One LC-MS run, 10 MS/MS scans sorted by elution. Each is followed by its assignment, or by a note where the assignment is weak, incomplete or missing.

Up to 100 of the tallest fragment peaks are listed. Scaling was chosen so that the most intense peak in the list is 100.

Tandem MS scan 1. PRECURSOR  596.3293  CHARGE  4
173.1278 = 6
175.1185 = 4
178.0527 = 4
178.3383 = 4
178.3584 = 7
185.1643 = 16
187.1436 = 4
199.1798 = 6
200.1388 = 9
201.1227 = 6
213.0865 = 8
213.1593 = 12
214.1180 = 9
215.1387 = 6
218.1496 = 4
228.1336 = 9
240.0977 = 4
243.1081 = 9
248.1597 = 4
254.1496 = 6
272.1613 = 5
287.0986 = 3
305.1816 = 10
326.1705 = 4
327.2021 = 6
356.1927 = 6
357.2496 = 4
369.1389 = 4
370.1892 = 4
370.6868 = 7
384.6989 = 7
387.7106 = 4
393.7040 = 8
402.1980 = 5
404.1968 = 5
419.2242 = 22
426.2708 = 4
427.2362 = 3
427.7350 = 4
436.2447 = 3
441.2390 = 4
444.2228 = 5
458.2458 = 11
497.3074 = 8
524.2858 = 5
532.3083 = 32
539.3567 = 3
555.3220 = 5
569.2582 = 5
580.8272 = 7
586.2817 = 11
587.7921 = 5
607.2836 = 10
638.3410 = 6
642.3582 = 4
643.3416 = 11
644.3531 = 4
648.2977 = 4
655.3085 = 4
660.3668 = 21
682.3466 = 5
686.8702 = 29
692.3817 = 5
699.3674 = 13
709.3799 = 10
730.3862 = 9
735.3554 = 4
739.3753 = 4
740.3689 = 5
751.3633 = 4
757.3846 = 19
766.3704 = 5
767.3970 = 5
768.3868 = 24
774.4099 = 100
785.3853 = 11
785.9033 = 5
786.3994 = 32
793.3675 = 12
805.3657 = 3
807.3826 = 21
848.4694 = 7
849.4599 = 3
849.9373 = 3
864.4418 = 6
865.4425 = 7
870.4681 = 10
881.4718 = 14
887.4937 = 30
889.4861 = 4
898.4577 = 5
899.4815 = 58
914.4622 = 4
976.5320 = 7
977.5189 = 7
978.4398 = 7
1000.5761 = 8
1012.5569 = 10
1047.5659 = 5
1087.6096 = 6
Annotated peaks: no assignments
Likeliest peptide: not identified
A peptide near this m/z would explain some peaks: AKEEQLSLINQLNSAK/3 at m/z 596.00, with 200.1388: b2; 218.1496: y2; 305.1816: y3; 419.2242: y4; 532.3083: y5; 586.2817: b5; 660.3668: y6; 699.3674: b6; 774.4099: y7; 786.3994: b7; 887.4937: y8; 899.4815: b8; 1000.5761: y9; 1087.6096: y10

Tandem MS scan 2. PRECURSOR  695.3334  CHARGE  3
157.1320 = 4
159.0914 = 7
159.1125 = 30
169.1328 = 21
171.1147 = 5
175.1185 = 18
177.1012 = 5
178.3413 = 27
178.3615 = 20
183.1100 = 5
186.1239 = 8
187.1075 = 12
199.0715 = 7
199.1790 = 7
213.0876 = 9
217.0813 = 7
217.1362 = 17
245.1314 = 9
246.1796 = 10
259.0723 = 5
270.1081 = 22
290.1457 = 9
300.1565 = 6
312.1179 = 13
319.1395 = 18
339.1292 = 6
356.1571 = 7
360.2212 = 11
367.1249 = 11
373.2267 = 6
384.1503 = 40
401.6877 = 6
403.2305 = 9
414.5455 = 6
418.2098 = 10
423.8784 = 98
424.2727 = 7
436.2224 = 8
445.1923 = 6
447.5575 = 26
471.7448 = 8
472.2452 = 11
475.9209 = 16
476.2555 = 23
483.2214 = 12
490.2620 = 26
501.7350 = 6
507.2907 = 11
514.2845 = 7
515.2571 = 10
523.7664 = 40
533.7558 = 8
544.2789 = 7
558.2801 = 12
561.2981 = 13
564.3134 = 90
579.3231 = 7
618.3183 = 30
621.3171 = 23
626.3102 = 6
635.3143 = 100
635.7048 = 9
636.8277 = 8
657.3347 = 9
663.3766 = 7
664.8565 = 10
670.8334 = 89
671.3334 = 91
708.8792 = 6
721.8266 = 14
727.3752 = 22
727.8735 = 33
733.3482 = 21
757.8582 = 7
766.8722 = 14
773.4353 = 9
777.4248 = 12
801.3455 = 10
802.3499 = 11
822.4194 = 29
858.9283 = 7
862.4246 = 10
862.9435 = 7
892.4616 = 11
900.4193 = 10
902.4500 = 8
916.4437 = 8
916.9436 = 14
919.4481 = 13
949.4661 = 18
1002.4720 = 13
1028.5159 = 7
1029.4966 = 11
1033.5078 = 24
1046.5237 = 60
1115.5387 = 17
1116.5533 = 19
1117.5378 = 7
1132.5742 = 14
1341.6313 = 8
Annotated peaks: no assignments
Likeliest peptide: no confident match
A peptide near this m/z would explain some peaks: IGIAHSPAWFEAHDLADSQDGASIDR/4 at m/z 695.58, with 171.1147: b2; 175.1185: y1; 290.1457: y2; 403.2305: y3; 490.2620: y4; 561.2981: y5; 579.3231: b6; 618.3183: y6; 733.3482: y7

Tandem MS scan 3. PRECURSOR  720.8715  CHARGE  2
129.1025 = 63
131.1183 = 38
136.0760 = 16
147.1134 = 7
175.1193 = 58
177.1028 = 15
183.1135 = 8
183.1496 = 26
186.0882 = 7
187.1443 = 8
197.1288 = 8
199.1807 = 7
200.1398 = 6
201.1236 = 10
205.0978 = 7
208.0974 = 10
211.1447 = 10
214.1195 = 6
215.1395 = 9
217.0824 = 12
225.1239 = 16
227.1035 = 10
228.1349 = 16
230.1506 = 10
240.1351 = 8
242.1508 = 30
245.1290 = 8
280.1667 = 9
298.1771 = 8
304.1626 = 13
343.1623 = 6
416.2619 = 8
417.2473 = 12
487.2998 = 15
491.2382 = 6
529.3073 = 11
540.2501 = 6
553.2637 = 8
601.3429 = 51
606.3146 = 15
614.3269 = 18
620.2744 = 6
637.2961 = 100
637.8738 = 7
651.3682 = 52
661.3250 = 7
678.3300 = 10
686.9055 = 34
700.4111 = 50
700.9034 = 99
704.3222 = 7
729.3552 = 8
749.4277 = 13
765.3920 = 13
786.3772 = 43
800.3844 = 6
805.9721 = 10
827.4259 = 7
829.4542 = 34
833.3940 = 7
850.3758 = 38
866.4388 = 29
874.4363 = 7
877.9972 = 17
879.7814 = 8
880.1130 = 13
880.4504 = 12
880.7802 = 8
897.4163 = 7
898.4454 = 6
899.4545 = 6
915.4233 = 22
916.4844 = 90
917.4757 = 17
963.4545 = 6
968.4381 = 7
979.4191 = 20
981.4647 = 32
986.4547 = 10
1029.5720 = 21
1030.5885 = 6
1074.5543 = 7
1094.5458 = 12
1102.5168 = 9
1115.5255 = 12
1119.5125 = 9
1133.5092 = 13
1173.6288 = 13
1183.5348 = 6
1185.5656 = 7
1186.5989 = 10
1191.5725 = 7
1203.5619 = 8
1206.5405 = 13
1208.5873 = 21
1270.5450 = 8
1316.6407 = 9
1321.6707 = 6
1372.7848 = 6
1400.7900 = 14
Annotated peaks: no assignments
Likeliest peptide: none found

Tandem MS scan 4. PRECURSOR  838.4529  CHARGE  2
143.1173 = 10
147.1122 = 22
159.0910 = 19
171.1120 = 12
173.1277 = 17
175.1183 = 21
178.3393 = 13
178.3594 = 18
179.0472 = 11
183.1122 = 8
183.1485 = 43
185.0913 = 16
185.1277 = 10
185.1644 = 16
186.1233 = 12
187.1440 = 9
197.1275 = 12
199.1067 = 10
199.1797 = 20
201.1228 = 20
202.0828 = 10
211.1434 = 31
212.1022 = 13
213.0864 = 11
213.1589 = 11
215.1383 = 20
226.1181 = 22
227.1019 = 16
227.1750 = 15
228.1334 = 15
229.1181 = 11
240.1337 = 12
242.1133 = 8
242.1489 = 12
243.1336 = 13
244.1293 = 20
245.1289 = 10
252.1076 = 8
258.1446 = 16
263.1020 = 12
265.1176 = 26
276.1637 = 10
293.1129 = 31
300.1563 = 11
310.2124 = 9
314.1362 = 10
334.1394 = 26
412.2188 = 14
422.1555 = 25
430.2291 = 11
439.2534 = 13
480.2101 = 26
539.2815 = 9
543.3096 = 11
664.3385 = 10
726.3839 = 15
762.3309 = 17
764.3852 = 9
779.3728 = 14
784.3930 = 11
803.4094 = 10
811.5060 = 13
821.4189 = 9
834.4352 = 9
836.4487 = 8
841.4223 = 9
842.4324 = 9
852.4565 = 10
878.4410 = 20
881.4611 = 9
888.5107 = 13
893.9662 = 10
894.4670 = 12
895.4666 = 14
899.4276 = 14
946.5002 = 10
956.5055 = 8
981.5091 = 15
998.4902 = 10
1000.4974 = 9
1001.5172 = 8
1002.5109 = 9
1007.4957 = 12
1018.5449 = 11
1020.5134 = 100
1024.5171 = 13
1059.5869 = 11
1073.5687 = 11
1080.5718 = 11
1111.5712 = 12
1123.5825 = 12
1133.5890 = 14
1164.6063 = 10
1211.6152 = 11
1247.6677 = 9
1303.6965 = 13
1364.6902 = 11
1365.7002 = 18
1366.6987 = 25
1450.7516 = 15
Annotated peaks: 175.1183: y1 +R; 1020.5134: y10; 1133.5890: y11 +I; 1303.6965: y13 +GL; 430.2291: b5; 543.3096: b6 +L; 242.1133: b3-H2O; 412.2188: b5-H2O
Likeliest peptide: STALGLIPLGTGSDFAR
Confidence: favoured

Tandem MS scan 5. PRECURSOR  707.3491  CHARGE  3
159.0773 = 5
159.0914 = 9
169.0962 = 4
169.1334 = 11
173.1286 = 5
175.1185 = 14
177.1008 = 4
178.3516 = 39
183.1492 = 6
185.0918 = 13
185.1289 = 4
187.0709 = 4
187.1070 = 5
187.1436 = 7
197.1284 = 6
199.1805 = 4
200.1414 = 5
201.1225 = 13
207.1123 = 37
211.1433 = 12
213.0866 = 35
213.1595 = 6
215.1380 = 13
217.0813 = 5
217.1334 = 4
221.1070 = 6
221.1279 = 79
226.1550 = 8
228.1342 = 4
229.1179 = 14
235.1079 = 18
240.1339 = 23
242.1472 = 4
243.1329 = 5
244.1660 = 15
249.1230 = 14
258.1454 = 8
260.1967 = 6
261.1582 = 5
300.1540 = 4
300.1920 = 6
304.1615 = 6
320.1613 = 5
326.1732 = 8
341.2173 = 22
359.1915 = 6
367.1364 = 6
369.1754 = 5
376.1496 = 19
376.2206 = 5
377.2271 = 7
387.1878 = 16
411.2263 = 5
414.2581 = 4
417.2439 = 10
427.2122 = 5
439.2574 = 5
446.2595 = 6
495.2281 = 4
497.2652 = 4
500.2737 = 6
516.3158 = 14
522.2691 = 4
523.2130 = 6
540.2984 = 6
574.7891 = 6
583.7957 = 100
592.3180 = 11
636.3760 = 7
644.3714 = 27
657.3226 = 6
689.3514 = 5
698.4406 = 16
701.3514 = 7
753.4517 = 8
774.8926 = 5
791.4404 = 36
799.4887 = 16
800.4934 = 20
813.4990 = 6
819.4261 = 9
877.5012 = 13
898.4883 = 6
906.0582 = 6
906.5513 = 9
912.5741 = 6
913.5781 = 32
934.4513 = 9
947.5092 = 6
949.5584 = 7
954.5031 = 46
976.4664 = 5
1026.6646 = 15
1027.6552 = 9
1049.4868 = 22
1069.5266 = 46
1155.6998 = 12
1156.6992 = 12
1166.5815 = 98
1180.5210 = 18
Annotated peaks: no assignments
Likeliest peptide: unknown
A peptide near this m/z would explain some peaks: TFPDYFQVLER/2 at m/z 707.86, with 175.1185: y1; 249.1230: b2; 304.1615: y2; 417.2439: y3; 516.3158: y4; 644.3714: y5; 791.4404: y6; 954.5031: y7; 1069.5266: y8; 1166.5815: y9

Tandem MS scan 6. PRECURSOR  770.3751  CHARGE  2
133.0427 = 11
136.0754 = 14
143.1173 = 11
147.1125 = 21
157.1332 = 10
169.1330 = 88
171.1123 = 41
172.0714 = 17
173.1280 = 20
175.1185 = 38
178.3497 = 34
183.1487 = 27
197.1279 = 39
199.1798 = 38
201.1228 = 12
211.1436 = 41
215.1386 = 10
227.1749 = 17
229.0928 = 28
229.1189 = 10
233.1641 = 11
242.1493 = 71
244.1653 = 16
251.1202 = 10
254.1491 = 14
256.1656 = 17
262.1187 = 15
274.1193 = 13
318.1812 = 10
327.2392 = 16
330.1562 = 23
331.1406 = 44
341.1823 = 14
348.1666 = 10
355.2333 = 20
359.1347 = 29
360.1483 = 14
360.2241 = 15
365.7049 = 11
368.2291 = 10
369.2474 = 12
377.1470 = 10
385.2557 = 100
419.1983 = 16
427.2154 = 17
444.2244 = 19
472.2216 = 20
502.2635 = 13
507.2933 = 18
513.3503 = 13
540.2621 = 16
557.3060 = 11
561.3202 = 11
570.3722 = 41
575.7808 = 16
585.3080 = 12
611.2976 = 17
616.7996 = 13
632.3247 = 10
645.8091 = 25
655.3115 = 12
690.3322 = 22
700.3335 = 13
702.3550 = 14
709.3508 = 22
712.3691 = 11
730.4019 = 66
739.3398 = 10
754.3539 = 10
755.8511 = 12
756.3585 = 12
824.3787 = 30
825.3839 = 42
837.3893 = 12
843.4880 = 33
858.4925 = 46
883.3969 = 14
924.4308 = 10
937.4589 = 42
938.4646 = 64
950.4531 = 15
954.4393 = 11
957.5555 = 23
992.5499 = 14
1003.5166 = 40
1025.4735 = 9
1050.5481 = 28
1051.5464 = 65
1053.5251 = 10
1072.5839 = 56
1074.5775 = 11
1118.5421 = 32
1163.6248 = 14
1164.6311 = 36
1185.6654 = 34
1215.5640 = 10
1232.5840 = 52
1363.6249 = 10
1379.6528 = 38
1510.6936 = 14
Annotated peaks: no assignments
Likeliest peptide: none found
A peptide near this m/z would explain some peaks: GNGFLLLDSDFNVK/2 at m/z 769.90, with 147.1125: y1; 172.0714: b2; 229.0928: b3; 360.2241: y3; 507.2933: y4; 709.3508: y6; 824.3787: y7; 937.4589: y8; 1050.5481: y9; 1163.6248: y10

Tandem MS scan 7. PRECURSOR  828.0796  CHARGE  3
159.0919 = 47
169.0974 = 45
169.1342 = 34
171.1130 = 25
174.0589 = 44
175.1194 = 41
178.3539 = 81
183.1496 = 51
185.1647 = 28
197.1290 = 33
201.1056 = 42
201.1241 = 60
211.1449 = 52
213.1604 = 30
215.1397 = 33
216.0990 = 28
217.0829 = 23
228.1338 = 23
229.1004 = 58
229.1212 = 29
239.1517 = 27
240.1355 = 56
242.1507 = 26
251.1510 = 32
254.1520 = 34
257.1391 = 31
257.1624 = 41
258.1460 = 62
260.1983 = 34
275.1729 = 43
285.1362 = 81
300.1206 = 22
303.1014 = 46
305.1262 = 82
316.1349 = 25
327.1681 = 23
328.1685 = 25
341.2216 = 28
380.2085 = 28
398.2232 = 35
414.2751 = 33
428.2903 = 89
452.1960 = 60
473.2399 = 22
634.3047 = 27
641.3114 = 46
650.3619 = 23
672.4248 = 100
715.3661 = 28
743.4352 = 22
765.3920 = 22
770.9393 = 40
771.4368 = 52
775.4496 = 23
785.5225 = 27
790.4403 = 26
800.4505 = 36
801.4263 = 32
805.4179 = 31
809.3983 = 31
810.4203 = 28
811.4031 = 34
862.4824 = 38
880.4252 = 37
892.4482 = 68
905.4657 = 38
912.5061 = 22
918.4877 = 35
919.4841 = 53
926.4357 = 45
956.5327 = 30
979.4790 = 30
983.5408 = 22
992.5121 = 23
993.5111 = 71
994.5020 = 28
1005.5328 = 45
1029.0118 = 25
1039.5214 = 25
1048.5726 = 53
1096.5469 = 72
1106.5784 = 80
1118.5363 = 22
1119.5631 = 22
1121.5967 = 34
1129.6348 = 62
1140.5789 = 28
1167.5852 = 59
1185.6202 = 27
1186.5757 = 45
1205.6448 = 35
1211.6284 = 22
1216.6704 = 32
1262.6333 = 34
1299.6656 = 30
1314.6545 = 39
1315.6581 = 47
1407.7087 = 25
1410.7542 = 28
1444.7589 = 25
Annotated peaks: no assignments
Likeliest peptide: unassigned

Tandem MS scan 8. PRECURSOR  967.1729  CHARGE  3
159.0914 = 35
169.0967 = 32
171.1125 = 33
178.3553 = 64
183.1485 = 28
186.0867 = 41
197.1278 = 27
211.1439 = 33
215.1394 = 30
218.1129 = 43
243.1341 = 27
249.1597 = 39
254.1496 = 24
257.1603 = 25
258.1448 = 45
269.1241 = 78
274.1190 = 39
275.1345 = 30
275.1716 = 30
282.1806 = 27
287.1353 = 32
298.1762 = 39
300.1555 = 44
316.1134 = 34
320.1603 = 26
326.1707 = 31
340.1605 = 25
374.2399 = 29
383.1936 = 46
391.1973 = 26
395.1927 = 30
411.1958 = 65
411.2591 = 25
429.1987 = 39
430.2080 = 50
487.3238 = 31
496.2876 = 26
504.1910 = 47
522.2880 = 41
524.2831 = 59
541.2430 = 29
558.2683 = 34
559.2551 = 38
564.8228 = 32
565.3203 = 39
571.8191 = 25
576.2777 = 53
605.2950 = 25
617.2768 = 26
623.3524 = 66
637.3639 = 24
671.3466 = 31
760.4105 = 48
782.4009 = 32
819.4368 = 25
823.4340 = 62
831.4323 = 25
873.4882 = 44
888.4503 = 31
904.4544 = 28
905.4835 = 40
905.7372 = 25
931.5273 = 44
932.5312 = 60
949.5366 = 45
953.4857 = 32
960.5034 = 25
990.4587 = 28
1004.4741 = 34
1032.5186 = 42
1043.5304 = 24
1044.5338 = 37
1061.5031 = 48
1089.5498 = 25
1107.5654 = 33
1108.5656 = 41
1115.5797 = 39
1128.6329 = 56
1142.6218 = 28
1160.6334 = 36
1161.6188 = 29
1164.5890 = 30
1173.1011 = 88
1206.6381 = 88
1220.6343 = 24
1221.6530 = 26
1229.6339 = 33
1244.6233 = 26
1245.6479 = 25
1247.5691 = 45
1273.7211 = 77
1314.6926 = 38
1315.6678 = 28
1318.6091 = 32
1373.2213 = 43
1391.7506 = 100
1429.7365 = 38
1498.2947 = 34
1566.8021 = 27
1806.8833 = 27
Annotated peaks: no assignments
Likeliest peptide: not identified

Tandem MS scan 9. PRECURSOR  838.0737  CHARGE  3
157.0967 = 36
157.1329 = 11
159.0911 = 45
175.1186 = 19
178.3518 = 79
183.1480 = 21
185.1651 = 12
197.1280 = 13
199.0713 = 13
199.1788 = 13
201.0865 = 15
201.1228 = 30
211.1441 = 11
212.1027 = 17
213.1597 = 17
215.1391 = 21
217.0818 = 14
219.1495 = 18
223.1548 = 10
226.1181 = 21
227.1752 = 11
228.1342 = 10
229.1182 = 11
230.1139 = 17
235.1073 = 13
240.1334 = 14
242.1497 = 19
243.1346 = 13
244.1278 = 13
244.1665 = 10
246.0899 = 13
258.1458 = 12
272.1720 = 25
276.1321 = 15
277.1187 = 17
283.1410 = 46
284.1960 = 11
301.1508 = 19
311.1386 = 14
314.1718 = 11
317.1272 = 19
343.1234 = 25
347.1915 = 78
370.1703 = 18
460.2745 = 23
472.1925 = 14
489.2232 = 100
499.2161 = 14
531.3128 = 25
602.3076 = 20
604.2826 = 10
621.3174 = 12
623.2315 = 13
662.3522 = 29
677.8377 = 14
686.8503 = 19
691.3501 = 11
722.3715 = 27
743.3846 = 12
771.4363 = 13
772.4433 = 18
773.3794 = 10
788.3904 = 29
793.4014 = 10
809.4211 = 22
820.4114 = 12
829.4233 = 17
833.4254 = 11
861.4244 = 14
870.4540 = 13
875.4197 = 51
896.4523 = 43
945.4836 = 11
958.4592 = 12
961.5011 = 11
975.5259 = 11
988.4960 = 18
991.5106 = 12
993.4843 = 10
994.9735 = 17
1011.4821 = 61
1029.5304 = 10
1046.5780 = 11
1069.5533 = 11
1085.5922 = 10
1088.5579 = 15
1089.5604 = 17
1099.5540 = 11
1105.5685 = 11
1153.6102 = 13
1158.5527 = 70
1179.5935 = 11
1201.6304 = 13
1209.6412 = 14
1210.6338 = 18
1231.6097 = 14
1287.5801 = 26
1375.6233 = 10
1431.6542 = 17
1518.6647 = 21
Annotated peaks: no assignments
Likeliest peptide: no confident match

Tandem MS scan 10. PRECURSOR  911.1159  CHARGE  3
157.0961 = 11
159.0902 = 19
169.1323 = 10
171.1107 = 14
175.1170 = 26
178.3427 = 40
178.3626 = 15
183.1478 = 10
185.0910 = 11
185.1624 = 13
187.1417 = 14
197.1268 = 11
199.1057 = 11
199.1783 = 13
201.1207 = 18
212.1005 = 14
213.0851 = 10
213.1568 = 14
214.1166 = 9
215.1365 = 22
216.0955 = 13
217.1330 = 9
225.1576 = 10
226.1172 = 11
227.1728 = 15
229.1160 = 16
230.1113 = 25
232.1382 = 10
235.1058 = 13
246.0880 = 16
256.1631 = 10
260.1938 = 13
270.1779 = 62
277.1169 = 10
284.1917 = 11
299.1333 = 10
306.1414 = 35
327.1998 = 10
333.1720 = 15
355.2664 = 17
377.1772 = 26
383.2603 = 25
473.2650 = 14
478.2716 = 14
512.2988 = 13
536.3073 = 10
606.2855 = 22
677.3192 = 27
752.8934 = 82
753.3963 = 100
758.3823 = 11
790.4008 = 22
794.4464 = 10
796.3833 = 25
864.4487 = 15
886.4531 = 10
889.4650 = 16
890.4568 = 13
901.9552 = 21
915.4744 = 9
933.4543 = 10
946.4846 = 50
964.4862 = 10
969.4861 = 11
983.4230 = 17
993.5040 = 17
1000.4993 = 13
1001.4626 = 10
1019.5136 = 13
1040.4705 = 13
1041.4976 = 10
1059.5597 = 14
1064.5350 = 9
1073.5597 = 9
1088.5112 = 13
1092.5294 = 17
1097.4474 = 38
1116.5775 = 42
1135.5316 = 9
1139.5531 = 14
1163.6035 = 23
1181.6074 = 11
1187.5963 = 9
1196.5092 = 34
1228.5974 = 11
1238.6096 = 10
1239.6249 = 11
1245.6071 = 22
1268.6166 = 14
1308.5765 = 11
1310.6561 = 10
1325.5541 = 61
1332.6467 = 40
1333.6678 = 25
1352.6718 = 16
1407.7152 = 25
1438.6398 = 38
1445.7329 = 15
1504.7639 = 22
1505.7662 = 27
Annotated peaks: no assignments
Likeliest peptide: no peptide assigned

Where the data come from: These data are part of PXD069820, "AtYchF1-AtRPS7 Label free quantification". The analysed material came from Arabidopsis thaliana. Sample details: material: whole seedlings; time: 11 days old. Protein digestion was performed with trypsin. Acquisition: HCD on Orbitrap Fusion Lumos.